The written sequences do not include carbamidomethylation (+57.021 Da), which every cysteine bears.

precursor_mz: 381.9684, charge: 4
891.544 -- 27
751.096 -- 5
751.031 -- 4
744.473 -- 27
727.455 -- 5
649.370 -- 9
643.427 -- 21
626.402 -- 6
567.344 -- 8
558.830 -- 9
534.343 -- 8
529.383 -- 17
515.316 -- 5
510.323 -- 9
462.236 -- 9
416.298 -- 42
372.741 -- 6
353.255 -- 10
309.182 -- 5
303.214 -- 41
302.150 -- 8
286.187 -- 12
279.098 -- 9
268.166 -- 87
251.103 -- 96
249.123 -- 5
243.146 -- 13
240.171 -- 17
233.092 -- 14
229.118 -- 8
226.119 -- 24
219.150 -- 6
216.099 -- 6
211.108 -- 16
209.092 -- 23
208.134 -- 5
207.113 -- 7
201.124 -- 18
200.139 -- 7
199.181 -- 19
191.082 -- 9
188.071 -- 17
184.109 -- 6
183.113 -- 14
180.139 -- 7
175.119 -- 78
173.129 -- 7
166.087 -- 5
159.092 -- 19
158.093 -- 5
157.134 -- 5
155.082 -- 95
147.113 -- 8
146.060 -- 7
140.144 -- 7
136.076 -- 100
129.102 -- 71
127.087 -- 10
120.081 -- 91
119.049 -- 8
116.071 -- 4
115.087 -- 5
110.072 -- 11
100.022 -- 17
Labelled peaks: 175.12: y(1) +R, 303.21: y(2) +K, 416.30: y(3) +I, 529.38: y(4) +L, 643.43: y(5) +N, 744.47: y(6) +T, 372.74: y(6)++, 891.54: y(7) +F, 510.32: y(8)++ +K, 567.34: y(9)++ +N, 229.12: b(2) +LD, 158.09: y(1)-NH3, 286.19: y(2)-NH3, 200.14: y(3)-NH3++, 626.40: y(5)-NH3, 727.46: y(6)-NH3, 558.83: y(9)-NH3++, 211.11: b(2)-H2O, 201.12: a(2), 216.10: TN internal, 243.15: NK internal, 249.12: FT internal, 251.10: DY-CO internal, 279.10: DY internal, 120.08: imm(F), 136.08: imm(Y)
Candidate sequences:
1) LDYNKFTNLIKR, 0.99
Cleavages seen: 10 of 11 | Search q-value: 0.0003 | Order not shown by the fragments: L1-D2

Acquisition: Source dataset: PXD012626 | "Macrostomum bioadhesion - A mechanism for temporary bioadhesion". The sample was taken from Macrostomum lignano. Sample conditions: strain: DV1. Enzyme: trypsin. MS instrument: Q Exactive | fragmentation: HCD.